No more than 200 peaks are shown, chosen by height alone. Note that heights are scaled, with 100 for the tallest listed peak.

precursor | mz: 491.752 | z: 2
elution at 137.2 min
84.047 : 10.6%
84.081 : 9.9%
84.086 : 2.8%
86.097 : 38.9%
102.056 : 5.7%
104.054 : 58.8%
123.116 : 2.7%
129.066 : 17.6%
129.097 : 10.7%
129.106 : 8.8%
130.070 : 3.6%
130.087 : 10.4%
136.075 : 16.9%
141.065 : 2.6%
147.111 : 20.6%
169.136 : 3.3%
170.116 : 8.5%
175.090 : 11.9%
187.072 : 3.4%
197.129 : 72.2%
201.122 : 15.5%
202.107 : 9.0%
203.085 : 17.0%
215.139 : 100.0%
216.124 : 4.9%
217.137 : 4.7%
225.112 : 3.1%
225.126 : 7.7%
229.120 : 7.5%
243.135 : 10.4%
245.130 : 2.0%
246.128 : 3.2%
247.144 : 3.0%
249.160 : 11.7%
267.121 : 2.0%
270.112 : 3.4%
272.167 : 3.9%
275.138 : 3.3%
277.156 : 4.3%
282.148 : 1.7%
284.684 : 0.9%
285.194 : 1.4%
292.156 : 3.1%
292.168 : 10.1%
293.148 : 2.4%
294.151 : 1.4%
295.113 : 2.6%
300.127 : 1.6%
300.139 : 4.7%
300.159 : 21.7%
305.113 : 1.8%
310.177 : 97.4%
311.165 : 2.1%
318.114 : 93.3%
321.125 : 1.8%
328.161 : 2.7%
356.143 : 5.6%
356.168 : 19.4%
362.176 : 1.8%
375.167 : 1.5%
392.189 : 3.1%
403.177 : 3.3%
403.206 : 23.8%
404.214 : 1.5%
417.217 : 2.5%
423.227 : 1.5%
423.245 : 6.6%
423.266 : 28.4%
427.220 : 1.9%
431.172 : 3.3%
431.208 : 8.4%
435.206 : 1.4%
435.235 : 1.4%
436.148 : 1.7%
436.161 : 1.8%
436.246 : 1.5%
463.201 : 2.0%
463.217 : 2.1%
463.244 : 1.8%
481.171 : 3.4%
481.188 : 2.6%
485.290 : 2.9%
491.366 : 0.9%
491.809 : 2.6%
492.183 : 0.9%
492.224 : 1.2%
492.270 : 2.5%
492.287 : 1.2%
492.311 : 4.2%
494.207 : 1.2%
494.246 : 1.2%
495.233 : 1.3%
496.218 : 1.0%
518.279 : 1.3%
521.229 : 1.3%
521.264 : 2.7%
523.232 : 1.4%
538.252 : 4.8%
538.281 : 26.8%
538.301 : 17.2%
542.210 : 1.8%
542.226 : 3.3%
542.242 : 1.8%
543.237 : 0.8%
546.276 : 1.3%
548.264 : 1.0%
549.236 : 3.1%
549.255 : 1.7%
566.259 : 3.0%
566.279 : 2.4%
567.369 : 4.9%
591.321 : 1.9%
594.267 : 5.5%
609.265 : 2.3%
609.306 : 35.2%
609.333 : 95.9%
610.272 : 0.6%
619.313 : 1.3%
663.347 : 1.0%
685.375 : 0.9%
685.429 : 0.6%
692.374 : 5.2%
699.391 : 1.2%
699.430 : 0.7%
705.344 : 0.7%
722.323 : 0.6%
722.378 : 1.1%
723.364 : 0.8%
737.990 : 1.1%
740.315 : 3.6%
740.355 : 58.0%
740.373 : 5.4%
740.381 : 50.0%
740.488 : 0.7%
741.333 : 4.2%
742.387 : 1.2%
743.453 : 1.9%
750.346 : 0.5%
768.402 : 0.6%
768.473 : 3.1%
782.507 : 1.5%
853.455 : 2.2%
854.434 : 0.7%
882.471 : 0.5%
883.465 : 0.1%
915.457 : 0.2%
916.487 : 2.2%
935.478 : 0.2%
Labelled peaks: 84.047 is E-H2O immonium, 84.081 is K-NH3 immonium, 86.097 is L/I immonium, 102.056 is a1, 104.054 is M immonium, 129.106 is y1-H2O, 130.087 is y1-NH3, 136.075 is Y immonium, 147.111 is y1, 175.090 is MA-CO internal, 187.072 is AD internal, 201.122 is DI-CO internal, 203.085 is MA internal, 215.139 is a2, 217.137 is IM-CO internal, 225.126 is b2-H2O, 229.120 is DI internal, 243.135 is b2, 245.130 is IM internal, 249.160 is IY-CO internal, 277.156 is IY internal, 292.168 is y2-H2O, 293.148 is y2-NH3, 300.159 is ADI internal, 310.177 is y2, 318.114 is MAD internal, 356.168 is b3-H2O, 362.176 is y6-NH3^2, 392.189 is DIY internal, 423.266 is y3, 427.220 is y7^2, 463.217 is ADIY internal, 521.264 is y4-NH3, 538.281 is y4, 542.226 is b5-H2O, 543.237 is b5-H2O M+1, 591.321 is y5-H2O, 609.333 is y5, 722.378 is y6-H2O, 723.364 is y6-NH3, 740.373 is y6, 853.455 is y7
Best candidate: EIMADIYK, probability 99%
Chemical formula: C44H71N9O14S | Share of listed intensity explained: 61% | Cleavages seen: 7 of 7 | Protein: Cathepsin B (ctsb.L, Q7ZWX2) | Position in protein: 239-246 | Measured neutral mass: 981.489 Da | Order not fixed by the main ion series: none

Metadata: Organism(s): Xenopus laevis. Enzymatic digestion was performed using trypsin.